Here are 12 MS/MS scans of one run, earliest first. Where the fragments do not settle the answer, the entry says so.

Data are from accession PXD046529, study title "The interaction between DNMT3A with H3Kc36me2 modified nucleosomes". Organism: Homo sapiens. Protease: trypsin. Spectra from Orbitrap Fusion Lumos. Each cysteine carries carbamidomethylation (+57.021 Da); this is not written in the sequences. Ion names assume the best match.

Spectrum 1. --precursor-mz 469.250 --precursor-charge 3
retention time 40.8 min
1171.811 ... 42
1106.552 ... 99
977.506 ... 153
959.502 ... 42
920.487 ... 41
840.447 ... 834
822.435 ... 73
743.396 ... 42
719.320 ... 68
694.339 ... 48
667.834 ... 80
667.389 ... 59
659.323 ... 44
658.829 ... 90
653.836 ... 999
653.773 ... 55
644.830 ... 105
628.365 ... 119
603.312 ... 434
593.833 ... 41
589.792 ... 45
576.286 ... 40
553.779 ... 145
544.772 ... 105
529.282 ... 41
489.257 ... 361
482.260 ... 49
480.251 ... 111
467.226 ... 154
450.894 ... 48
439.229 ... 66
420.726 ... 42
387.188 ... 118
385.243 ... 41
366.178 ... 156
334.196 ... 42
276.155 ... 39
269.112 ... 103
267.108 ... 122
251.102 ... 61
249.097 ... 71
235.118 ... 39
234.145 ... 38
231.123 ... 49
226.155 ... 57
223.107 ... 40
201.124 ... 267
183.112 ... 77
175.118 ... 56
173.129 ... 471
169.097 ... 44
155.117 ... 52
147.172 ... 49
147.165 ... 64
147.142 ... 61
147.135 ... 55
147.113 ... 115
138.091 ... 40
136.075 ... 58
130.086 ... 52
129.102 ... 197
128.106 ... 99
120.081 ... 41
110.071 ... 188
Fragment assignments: 653.836 (y11++); 840.447 (y7+); 173.129 (a2+); 603.312 (y10++); 489.257 (y8++); 201.124 (b2+); 129.102 (y1-H2O+); 110.071 (Imm-H); 366.178 (internal VEH); 467.226 (internal TVEH); 977.506 (y8+); 553.779 (y9++); 267.108 (internal EH); 628.365 (y5+); 387.188 (y3+); 147.113 (y1+); 480.251 (y8-H2O++); 544.772 (y9-H2O++); 644.830 (y11-H2O++); 1106.552 (y9+); 183.112 (b2-H2O+); 822.435 (y7-H2O+); 249.097 (internal EH-H2O); 130.086 (y1-NH3+); 482.260 (y4-H2O+); 694.339 (internal PDKLE[-18.0106]E); 743.396 (y6+); 959.502 (y8-H2O+); 420.726 (y7++); 235.118 (internal HP); 276.155 (y2+)
Likeliest peptide: VTVEHPDKLE[-18.0106]EK 65% / VTVEHPDKLEE[-18.0106]K 20%
From protein: Maltose/maltodextrin-binding periplasmic protein (malE, P0AEX9)

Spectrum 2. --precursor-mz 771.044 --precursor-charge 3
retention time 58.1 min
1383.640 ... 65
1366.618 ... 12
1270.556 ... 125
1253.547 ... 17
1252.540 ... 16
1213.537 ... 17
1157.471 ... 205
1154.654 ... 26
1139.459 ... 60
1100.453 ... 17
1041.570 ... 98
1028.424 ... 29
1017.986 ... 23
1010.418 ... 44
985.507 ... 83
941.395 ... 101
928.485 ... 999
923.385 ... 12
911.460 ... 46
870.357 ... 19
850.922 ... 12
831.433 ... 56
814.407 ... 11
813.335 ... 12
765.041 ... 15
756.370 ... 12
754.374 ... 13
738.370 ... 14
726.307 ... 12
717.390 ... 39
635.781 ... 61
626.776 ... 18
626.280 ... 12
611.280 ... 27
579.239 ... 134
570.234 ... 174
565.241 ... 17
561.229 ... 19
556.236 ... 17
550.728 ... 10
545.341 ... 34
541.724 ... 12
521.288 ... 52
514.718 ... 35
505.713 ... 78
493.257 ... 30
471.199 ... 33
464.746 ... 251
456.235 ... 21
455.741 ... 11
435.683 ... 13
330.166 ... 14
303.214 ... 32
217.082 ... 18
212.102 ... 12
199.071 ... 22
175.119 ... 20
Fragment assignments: 928.485 (y7+); 464.746 (y7++); 1270.556 (b11+); 1041.570 (y8+); 1383.640 (b12+); 635.781 (b11++); 521.288 (y8++); 911.460 (y7-NH3+); 456.235 (y7-NH3++); 175.119 (y1+); 626.776 (b11-H2O++); 1213.537 (b10+); 1253.547 (b11-NH3+); 1252.540 (b11-H2O+); 765.041 (precursor-H2O+++); 330.166 (internal ELS); 1366.618 (b12-NH3+); 455.741 (y7-H2O++)
Likeliest peptide: MVQVHELSCEGISK[+42.0106]SYVFR 40%

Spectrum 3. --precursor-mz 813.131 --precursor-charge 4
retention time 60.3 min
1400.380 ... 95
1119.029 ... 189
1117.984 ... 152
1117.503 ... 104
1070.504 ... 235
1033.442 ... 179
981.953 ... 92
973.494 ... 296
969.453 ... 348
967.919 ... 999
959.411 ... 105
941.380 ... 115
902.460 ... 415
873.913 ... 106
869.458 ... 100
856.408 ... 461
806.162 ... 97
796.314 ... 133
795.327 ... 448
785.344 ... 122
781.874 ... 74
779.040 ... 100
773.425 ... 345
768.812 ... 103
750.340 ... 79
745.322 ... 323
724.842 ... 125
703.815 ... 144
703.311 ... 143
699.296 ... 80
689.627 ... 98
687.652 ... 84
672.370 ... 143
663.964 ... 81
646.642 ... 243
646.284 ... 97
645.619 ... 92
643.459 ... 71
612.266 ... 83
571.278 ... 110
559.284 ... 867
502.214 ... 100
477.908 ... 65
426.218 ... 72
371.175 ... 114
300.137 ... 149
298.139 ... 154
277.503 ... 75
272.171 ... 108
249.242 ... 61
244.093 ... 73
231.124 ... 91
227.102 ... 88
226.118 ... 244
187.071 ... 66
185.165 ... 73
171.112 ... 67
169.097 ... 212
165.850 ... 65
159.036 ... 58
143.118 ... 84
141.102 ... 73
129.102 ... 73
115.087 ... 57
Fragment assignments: 559.284 (y5+); 902.460 (y8+); 773.425 (y7+); 973.494 (y9+); 226.118 (internal PAG); 1070.504 (y23++); 298.139 (internal PAE); 672.370 (y6+); 941.380 (b9+); 244.093 (internal GEG)
Likeliest peptide: SEPQPEEGSPAGGQKGGAPAEGEGAAETLPEASR isolated at M+1 60%

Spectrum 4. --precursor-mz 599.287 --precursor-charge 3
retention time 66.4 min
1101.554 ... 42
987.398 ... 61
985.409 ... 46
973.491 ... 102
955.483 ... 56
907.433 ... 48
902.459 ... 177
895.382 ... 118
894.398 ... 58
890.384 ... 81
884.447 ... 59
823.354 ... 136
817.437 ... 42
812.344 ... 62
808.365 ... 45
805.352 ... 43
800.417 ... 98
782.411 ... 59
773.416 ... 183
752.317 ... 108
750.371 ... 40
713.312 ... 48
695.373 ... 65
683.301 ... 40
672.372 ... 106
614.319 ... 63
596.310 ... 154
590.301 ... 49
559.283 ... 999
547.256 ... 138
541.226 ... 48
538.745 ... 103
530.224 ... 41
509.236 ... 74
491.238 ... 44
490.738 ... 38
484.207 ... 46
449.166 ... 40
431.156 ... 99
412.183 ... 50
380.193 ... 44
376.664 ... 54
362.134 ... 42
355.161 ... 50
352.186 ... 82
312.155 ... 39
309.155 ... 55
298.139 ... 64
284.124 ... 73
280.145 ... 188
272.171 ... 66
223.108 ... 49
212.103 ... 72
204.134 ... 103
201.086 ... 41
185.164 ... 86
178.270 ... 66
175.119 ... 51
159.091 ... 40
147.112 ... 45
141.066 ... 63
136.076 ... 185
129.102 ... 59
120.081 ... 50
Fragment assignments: 559.283 (y5+); 280.145 (y5++); 773.416 (y7+); 902.459 (y8+); 823.354 (b10+); 752.317 (b9+); 672.372 (y6+); 973.491 (y9+); 509.236 (b6+); 212.103 (b3+); 298.139 (internal PAE); 141.066 (b2+); 884.447 (y8-H2O+); 894.398 (b11+); 955.483 (y9-H2O+); 309.155 (b4+); 175.119 (y1+); 355.161 (internal PAEG); 223.108 (y4-NH3++); 541.226 (internal PAEGEG); 484.207 (internal PAEGE); 380.193 (b5+); 805.352 (b10-H2O+); 1101.554 (y11+); 201.086 (internal AE)
Likeliest peptide: [+26.0157]-GGAPAEGEGAAETLPEASR 85%
Monoisotopic mass: 1794.8384 Da
Intensity explained: 52%
Cleavages seen: 13 of 18
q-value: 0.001
From protein: DNA (cytosine-5)-methyltransferase 3A (DNMT3A, Q9Y6K1)
Order taken from the database: G1-G2, G7-E8, P15-S18

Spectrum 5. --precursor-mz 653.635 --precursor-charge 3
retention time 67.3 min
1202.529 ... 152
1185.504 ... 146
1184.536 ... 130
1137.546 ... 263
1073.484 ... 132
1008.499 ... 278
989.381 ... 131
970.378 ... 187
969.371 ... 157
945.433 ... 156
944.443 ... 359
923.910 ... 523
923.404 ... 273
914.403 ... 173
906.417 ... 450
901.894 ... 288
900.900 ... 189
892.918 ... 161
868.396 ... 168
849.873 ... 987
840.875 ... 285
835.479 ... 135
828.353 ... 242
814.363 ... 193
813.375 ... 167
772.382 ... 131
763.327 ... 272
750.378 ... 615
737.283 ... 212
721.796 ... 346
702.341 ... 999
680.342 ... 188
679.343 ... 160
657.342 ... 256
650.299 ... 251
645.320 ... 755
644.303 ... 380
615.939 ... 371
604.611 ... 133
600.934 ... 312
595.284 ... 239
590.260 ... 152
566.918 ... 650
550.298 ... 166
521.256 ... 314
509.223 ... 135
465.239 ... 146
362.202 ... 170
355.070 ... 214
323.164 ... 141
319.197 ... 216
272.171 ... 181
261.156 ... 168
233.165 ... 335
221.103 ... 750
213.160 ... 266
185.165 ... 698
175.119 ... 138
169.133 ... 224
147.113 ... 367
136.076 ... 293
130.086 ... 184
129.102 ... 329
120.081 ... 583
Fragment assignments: 120.081 (b3-H2O++); 147.113 (y1+); 721.796 (y13++); 129.102 (y1-H2O+); 521.256 (y5+); 650.299 (y6+); 319.197 (y3+); 130.086 (y1-NH3+)
Likeliest peptide: AGKLFPVCHDSD[-18.0106]ESDTAK 15% / AGKLFPVCHD[-18.0106]SDESDTAK 15% / AGKLFPVCHDS[-18.0106]DESDTAK 10%

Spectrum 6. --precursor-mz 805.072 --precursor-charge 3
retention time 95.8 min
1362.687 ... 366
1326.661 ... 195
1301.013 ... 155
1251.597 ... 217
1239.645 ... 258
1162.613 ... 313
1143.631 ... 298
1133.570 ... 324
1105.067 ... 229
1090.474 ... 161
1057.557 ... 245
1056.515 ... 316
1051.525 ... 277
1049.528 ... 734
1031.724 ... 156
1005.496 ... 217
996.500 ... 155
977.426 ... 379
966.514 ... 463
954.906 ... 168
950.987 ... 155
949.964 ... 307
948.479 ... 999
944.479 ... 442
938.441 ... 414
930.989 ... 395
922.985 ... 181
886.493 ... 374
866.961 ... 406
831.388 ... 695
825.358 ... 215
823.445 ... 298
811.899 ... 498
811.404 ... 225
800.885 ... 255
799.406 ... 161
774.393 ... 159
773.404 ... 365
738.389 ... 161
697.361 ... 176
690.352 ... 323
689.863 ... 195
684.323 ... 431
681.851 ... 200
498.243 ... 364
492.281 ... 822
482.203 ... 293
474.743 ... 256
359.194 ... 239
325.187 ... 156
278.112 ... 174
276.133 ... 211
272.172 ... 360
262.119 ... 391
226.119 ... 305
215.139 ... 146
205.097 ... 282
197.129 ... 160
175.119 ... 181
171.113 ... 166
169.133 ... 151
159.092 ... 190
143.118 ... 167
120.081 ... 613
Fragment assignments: nothing assigned
Likeliest peptide: no confident match

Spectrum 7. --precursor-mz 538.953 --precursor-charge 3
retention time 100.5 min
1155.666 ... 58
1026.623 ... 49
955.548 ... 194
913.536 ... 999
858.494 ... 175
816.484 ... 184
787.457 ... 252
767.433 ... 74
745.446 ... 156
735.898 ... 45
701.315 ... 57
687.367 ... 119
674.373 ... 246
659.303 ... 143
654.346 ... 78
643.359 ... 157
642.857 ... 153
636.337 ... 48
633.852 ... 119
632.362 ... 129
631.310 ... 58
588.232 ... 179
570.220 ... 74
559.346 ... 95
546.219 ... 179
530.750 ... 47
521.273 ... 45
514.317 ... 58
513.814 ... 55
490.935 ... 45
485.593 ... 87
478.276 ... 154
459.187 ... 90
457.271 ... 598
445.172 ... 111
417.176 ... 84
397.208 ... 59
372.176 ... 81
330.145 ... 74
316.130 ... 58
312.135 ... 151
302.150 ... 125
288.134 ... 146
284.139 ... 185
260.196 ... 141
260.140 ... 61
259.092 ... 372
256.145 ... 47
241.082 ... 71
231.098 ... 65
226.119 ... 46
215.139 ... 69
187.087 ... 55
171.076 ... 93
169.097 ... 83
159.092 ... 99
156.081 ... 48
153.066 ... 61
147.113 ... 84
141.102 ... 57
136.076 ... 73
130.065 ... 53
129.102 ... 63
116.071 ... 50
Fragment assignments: 913.536 (y8+); 457.271 (y8++); 259.092 (internal EE); 816.484 (y7+); 588.232 (b4+); 643.359 (y11++ iso1); 745.446 (y6+); 642.857 (y11++); 312.135 (b2-H2O+); 288.134 (internal WE-CO); 260.196 (y2+); 632.362 (y5+); 302.150 (a2+); 633.852 (y11-H2O++); 445.172 (internal WEE); 159.092 (Imm-W); 459.187 (b3+); 147.113 (y1+); 169.097 (internal PA); 372.176 (internal EEI); 654.346 (internal PALDKE); 570.220 (b4-H2O+); 330.145 (b2+); 241.082 (internal EE-H2O); 231.098 (internal EE-CO); 129.102 (y1-H2O+); 397.208 (internal PALD); 514.317 (y9++ iso1); 1155.666 (y10+); 316.130 (internal WE); 701.315 (b5+); 141.102 (internal PA-CO); 513.814 (y9++); 116.071 (a1+); 1026.623 (y9+); 490.935 (y12+++); 735.898 (y12++)
Likeliest peptide: [+42.0106]-TWEEIPALDKELK isolated at M+1 99%
Monoisotopic mass: 1612.8348 Da
Intensity explained: 65%
Cleavages seen: 10 of 12
From protein: Maltose/maltodextrin-binding periplasmic protein (malE, P0AEX9)
Order taken from the database: D9-E11

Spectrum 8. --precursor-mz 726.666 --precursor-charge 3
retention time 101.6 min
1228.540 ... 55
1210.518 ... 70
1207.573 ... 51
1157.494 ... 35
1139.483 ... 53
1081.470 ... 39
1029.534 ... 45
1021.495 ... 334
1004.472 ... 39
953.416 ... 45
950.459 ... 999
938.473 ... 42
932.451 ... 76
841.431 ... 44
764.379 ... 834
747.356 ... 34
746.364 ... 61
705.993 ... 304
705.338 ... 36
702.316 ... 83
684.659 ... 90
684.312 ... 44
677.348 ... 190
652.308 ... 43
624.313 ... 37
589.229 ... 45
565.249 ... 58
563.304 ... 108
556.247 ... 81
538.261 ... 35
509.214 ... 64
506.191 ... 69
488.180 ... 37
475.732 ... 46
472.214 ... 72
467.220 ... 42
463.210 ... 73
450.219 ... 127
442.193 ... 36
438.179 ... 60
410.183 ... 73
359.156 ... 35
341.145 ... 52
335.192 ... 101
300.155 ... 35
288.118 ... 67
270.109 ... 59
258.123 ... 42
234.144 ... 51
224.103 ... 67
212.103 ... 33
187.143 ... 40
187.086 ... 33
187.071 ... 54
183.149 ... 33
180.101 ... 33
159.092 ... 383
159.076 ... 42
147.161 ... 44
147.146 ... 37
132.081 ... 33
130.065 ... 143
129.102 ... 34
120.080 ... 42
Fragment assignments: 950.459 (y8+); 764.379 (y7+); 1021.495 (y9+); 677.348 (y6+); 450.219 (y4+); 563.304 (y5+); 335.192 (y3+); 702.316 (b7-H2O+); 932.451 (y8-H2O+); 1210.518 (b12-H2O+); 506.191 (b5+); 288.118 (b3+); 746.364 (y7-H2O+); 438.179 (internal N[-17.0265]GPW); 270.109 (b3-H2O+); 1228.540 (b12+); 187.071 (b2+); 1139.483 (b11-H2O+); 341.145 (b4-H2O+); 234.144 (y2+); 1207.573 (y10+); 475.732 (y8++); 589.229 (b6-H2O+); 467.220 (y8-NH3++); 159.076 (a2+); 258.123 (internal WA); 1004.472 (y9-NH3+); 488.180 (b5-H2O+); 442.193 (b5-CH4SO+); 705.338 (precursor-CH4SO+++); 359.156 (b4+); 1157.494 (b11+); 129.102 (y1-H2O+); 747.356 (y7-NH3+)
Likeliest peptide: GETAM[+15.9949]TIN[-17.0265]GPWAWSNIDTSK 70%

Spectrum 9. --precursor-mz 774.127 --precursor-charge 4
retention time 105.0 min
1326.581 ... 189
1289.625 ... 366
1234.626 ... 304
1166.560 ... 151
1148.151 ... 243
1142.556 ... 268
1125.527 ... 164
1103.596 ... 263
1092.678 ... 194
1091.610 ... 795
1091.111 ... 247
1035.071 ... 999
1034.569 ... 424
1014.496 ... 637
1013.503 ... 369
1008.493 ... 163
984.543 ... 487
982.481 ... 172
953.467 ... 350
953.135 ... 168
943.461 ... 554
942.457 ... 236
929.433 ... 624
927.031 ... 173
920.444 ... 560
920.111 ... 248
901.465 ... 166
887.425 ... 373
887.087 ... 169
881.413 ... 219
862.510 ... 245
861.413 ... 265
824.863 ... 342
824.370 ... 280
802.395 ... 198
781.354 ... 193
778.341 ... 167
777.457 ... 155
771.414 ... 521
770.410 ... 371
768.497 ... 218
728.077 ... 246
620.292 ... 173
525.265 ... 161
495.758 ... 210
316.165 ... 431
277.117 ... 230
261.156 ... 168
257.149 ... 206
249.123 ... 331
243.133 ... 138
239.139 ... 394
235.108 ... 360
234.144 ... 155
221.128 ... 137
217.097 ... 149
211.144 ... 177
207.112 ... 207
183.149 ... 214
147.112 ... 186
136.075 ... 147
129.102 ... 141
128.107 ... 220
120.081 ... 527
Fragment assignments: 929.433 (y16++); 920.444 (y23+++); 120.081 (Imm-F); 316.165 (b3-H2O+); 887.425 (y22+++); 235.108 (b2+); 953.467 (y24+++); 824.370 (y14++); 861.413 (y7+); 207.112 (a2+); 1326.581 (y11+); 147.112 (y1+); 982.481 (y25+++); 261.156 (y2+); 1008.493 (y8+); 525.265 (y4+); 1166.560 (y10+); 217.097 (b2-H2O+); 136.075 (Imm-Y); 129.102 (y1-H2O+)
Likeliest peptide: FSVVCVEK[+42.0106]LMPLSSFCSAFHQATYNK isolated at M+1 99%
Monoisotopic mass: 3091.4606 Da
Intensity explained: 30%
Cleavages seen: 13 of 25
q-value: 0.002
From protein: DNA (cytosine-5)-methyltransferase 3A (DNMT3A, Q9Y6K1)
Order taken from the database: C5-M10, P11-L12, S13-F15, S17-A18, H20-A22, T23-Y24

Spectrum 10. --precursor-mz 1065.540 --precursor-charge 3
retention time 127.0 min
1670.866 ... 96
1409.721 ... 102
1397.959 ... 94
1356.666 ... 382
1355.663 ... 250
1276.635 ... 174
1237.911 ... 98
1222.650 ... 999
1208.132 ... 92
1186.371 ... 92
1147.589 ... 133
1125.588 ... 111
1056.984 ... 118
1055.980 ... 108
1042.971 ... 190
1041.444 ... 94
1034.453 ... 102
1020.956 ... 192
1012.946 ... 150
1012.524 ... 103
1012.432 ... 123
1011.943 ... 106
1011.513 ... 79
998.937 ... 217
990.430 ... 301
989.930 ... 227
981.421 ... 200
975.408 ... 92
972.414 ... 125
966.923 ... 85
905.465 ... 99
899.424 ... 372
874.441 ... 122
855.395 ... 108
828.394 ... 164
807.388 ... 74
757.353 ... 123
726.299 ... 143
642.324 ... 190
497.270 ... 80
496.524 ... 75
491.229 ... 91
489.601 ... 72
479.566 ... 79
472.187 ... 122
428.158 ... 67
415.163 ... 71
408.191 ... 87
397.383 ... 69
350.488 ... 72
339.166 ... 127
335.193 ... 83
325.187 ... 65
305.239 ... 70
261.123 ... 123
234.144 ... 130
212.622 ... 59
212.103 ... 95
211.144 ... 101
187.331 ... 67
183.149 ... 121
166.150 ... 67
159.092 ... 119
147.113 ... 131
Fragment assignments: 1222.650 (y12+); 1356.666 (b12-H2O+); 899.424 (y9+); 642.324 (y6+); 1276.635 (b22++); 828.394 (y8+); 147.113 (y1+); 757.353 (y7+); 159.092 (Imm-W); 1125.588 (y11+); 1012.524 (y10+); 408.191 (internal PYF)
Likeliest peptide: GK[+42.0106]SALM[+15.9949]FNLQEPYFTWPLIAADGGYAFK isolated at M+1 55% / [+42.0106]-GKSALM[+15.9949]FNLQEPYFTWPLIAADGGYAFK isolated at M+1 25%

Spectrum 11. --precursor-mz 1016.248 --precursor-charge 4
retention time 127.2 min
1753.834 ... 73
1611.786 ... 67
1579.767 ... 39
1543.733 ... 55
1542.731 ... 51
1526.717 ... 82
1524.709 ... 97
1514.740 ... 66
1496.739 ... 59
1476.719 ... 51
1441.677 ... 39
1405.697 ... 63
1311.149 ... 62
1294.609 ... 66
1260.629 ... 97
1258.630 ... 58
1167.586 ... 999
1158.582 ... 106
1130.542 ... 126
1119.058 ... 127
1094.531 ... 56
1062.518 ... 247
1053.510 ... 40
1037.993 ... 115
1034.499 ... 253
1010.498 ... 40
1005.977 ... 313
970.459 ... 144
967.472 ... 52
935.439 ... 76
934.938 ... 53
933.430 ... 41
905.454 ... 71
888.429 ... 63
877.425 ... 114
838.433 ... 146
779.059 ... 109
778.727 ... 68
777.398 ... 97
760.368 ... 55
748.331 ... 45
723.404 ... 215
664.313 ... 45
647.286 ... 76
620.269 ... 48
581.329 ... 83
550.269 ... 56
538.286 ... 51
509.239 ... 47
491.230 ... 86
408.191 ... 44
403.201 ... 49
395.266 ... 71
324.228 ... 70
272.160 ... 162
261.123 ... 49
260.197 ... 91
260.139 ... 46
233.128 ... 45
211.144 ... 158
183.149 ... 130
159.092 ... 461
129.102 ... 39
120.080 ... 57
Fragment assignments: 1167.586 (y21++); 159.092 (Imm-W); 1005.977 (y18++); 1034.499 (b9+); 1062.518 (y19++); 723.404 (y6+); 272.160 (b3+); 211.144 (internal PL); 838.433 (y7+); 970.459 (y17++); 183.149 (internal PL-CO); 1119.058 (y20++); 1130.542 (y9+); 877.425 (y15++); 779.059 (y21+++ iso1); 1158.582 (y21-H2O++); 1260.629 (y22++); 777.398 (b7+); 1524.709 (b13-H2O+); 260.197 (y2+); 581.329 (internal PLIAAD); 647.286 (b6-NH3+); 935.439 (y16++ iso1); 1753.834 (y15+); 905.454 (b8+); 395.266 (internal PLIA); 324.228 (internal PLI); 778.727 (y21+++); 1514.740 (y26++); 1294.609 (b11+); 1405.697 (y11+); 888.429 (b8-NH3+); 1311.149 (y23++); 1258.630 (y10+); 120.080 (Imm-F); 550.269 (b5+); 1543.733 (b13+ iso1); 760.368 (b7-NH3+); 934.938 (y16++); 967.472 (y8+); 1542.731 (b13+); 538.286 (y4+); 261.123 (internal PY); 403.201 (b4+); 509.239 (internal PYFT); 664.313 (b6+); 233.128 (internal PY-CO); 408.191 (internal PYF); 1053.510 (y19-H2O++); 129.102 (y1-H2O+); 1441.677 (b12+)
Likeliest peptide: SALMFNLQEPYFTWPLIAADGGYAFKYEN[+0.9840]GKYDIK 99%
Monoisotopic mass: 4060.9597 Da
Intensity explained: 89%
Cleavages seen: 25 of 34
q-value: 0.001
From protein: Maltose/maltodextrin-binding periplasmic protein (malE, P0AEX9)
Order taken from the database: S1-L3, P10-Y11, G21-A24, G30-K31, Y32-D33, I34-K35

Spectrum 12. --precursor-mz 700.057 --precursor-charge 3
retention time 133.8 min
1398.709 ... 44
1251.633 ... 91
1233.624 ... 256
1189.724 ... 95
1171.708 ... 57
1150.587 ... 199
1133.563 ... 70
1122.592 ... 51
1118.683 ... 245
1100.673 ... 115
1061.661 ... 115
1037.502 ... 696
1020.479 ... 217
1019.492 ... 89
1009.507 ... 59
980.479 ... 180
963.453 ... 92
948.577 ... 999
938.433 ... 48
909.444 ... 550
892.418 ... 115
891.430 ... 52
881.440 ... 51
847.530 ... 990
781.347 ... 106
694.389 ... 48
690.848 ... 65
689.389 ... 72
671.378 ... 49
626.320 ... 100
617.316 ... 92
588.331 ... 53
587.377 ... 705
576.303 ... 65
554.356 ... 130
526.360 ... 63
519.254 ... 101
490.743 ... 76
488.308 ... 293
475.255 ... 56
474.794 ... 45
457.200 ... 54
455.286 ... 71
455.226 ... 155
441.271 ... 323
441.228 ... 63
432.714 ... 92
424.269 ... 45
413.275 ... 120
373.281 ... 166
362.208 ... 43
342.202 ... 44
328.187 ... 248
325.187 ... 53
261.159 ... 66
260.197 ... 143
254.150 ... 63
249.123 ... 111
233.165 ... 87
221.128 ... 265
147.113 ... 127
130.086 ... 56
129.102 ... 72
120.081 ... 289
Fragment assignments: 948.577 (y8+); 847.530 (y7+); 587.377 (y5+); 1037.502 (b12+); 909.444 (b10+); 441.271 (internal LVDL); 488.308 (y4+); 120.081 (Imm-F); 221.128 (internal TF-CO); 1233.624 (b14-H2O+); 328.187 (internal LVD); 1118.683 (y10+); 1020.479 (b12-NH3+); 1150.587 (b13+); 980.479 (b11+); 373.281 (y3+); 455.226 (b10++); 260.197 (y2+); 147.113 (y1+); 892.418 (b10-NH3+); 1061.661 (y9+); 1100.673 (y10-H2O+); 249.123 (internal TF); 781.347 (b9+); 519.254 (b12++); 626.320 (b14++); 1189.724 (y11+); 617.316 (b14-H2O++); 963.453 (b11-NH3+); 1251.633 (b14+); 1019.492 (b12-H2O+); 233.165 (internal FL-CO); 490.743 (b11++); 129.102 (y1-H2O+); 1133.563 (b13-NH3+); 261.159 (internal FL); 690.848 (b15-H2O++); 1009.507 (a12+); 1171.708 (y11-H2O+); 475.255 (internal FLVD); 130.086 (y1-NH3+); 891.430 (b10-H2O+); 1122.592 (a13+); 474.794 (y8++); 424.269 (y7++); 342.202 (internal DLI); 1398.709 (b15+); 362.208 (internal LTF)
Likeliest peptide: DVGVD[-18.0106]NAGAKAGLTFLVDLIK 40% / D[-18.0106]VGVDNAGAKAGLTFLVDLIK 40%
From protein: Maltose/maltodextrin-binding periplasmic protein (malE, P0AEX9)